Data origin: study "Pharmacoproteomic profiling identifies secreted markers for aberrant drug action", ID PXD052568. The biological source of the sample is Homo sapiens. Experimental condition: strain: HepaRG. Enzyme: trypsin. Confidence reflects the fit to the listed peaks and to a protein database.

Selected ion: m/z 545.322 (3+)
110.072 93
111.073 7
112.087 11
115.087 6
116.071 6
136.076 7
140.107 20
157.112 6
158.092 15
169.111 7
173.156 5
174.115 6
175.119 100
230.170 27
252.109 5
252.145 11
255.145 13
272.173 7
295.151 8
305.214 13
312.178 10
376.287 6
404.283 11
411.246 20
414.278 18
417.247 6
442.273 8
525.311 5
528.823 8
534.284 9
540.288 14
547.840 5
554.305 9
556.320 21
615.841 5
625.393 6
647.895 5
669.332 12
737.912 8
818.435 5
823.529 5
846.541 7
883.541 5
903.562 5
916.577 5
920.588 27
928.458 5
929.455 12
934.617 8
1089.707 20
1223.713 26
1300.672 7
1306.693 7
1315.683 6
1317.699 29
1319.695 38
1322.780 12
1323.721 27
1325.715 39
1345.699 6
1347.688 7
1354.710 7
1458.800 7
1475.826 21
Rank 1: [TMTpro]-VK[TMTpro]EEEVHR, probability 99%
Share of listed intensity explained: 41%; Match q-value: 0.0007; Observed mass: 1632.944 Da; Order taken from the database: K2-E3
Ion assignments:
110.072 93 imm H
111.073 7 imm H isotope
112.087 11 imm R-NH3
115.087 6 ?
116.071 6 ?
136.076 7 ?
140.107 20 ?
157.112 6 ?
158.092 15 y1-NH3+
169.111 7 ?
173.156 5 ?
174.115 6 ?
175.119 100 y1+
230.170 27 ?
252.109 5 ?
252.145 11 ?
255.145 13 ?
272.173 7 ?
295.151 8 y2-NH3+
305.214 13 whole tag
312.178 10 y2+
376.287 6 a1+
404.283 11 b1+
411.246 20 y3+
414.278 18 ?
417.247 6 ?
442.273 8 ?
525.311 5 ?
528.823 8 ?
534.284 9 ?
540.288 14 y4+
547.840 5 b4++
554.305 9 ?
556.320 21 ?
615.841 5 y7++
625.393 6 ?
647.895 5 ?
669.332 12 y5+
737.912 8 ?
818.435 5 ?
823.529 5 ?
846.541 7 ?
883.541 5 ?
903.562 5 ?
916.577 5 ?
920.588 27 ?
928.458 5 ?
929.455 12 ?
934.617 8 ?
1089.707 20 ?
1223.713 26 b5+
1300.672 7 ?
1306.693 7 ?
1315.683 6 ?
1317.699 29 ?
1319.695 38 ?
1322.780 12 b6+
1323.721 27 ?
1325.715 39 ?
1345.699 6 ?
1347.688 7 ?
1354.710 7 ?
1458.800 7 ?
1475.826 21 ?